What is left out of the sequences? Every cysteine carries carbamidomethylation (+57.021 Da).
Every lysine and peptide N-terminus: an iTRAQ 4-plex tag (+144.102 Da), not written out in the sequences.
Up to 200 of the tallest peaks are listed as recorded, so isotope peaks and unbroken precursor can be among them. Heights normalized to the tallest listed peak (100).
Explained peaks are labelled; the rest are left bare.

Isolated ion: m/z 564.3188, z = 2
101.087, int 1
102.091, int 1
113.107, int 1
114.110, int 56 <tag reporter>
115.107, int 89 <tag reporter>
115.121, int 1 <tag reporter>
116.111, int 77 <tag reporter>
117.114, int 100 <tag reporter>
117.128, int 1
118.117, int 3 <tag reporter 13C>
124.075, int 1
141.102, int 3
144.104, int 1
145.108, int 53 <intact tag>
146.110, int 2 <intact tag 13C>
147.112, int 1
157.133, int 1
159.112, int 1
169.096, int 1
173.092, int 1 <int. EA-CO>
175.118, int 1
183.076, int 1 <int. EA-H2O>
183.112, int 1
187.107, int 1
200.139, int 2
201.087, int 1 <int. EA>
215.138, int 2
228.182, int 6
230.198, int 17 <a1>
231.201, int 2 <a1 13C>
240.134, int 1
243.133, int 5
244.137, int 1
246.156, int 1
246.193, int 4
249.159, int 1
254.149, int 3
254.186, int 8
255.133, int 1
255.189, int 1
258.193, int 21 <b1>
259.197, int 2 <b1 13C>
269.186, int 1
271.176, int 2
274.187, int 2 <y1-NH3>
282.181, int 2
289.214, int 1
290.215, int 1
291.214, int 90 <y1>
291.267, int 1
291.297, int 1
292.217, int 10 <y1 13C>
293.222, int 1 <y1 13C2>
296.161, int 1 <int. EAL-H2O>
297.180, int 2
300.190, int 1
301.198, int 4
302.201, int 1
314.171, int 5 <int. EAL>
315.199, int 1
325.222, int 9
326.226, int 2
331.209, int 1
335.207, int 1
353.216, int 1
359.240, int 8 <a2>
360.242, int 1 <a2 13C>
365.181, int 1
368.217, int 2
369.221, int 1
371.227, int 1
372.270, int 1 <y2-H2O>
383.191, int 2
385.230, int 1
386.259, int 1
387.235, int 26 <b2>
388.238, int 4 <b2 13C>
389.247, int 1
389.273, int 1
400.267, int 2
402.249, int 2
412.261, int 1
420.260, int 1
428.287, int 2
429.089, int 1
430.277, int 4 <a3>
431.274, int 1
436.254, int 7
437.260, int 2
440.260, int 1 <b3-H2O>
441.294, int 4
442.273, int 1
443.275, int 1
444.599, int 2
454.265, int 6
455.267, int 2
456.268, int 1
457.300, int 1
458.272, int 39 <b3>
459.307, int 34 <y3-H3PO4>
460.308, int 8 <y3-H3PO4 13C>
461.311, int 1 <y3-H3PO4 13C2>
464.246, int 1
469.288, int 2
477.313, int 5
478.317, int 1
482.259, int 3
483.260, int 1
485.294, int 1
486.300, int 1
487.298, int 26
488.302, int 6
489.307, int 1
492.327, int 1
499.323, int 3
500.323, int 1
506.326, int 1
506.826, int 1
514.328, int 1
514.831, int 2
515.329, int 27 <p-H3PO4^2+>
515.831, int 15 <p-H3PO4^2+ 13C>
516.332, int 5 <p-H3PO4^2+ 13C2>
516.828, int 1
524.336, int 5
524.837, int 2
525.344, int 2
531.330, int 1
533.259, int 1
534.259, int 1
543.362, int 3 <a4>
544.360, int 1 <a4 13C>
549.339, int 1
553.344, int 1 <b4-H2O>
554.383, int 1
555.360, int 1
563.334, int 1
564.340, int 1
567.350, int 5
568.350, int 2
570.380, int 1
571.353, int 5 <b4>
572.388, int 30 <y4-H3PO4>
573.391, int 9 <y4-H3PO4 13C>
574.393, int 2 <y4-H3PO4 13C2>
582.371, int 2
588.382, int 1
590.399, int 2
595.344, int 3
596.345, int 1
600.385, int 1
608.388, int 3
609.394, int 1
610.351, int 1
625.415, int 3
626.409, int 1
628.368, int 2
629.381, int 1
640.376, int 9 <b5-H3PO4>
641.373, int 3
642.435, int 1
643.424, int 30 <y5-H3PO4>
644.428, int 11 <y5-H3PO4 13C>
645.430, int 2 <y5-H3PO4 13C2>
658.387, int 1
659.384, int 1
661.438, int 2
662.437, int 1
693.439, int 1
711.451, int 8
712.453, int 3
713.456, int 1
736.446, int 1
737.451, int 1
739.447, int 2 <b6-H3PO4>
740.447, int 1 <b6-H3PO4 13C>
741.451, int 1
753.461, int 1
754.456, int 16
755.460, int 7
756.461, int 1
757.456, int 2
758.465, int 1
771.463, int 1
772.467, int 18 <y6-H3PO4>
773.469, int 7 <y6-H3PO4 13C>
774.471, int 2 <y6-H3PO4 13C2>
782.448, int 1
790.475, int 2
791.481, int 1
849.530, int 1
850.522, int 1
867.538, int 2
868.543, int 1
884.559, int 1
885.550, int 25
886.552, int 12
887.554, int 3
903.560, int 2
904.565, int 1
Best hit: LEALS[Phospho]VK (99%)
PTMs: phosphorylation on S5 | Chemical formula: C42[13C]6H87N10[15N]2O16P | Matched intensity: 72% | Order not shown by the fragments: S5-V6

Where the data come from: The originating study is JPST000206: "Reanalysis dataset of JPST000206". The specimen is from Homo sapiens. Sample conditions: strain: HCT116; material: cells; extract: IMAC phosphopeptide enrichment; itraq mix: metastatic clone (116, 117) and non-metastatic parent clone (114, 115). For digestion, trypsin was used. Instrument of acquisition: LTQ Orbitrap Velos.